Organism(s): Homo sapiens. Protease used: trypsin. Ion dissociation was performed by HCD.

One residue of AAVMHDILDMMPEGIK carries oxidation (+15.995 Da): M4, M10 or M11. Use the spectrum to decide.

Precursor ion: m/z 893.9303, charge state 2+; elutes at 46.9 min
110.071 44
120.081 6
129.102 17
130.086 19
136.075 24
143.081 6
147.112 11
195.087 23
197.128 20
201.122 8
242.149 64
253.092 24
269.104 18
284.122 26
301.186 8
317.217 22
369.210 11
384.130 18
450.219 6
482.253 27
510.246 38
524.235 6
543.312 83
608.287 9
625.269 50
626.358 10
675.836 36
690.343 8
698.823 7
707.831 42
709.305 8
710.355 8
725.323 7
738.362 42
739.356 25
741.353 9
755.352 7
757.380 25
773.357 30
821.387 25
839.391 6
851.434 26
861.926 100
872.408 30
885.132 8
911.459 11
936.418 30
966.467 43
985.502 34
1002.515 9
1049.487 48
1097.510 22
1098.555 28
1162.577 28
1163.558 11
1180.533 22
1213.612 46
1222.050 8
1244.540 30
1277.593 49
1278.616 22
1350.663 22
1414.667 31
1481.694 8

M11 accounts for y6 at 690.343 and b10 at 1097.510, which M10 cannot do. What is seen for b6 at 625.269, y9 at 1049.487 and y11 at 1277.593 fits M11 and does not fit M4. M11 is the modified position, so the peptide reads AAVMHDILDMM[Oxidation]PEGIK.

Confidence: secure, 98%
Labelled peaks: 110.071 (imm H), 129.102 (y1-H2O), 130.086 (y1-NH3), 143.081 (b2), 147.112 (y1), 242.149 (b3), 253.092 (internal HD), 269.104 (internal MH), 284.122 (internal PEG), 317.217 (y3), 384.130 (internal MHD), 482.253 (a5), 510.246 (b5), 543.312 (y5), 625.269 (b6), 675.836 (y12-CH4SO++), 690.343 (y6), 698.823 (y12-H2O++), 707.831 (y12++), 738.362 (b7), 741.353 (y13-CH4SO++), 773.357 (y13++), 821.387 (y7), 851.434 (b8), 861.926 (p-CH4SO++), 872.408 (y8-CH4SO), 936.418 (y8), 966.467 (b9), 985.502 (y9-CH4SO), 1049.487 (y9), 1097.510 (b10), 1162.577 (y10), 1213.612 (y11-CH4SO), 1244.540 (b11), 1277.593 (y11), 1350.663 (y12-CH4SO), 1414.667 (y12)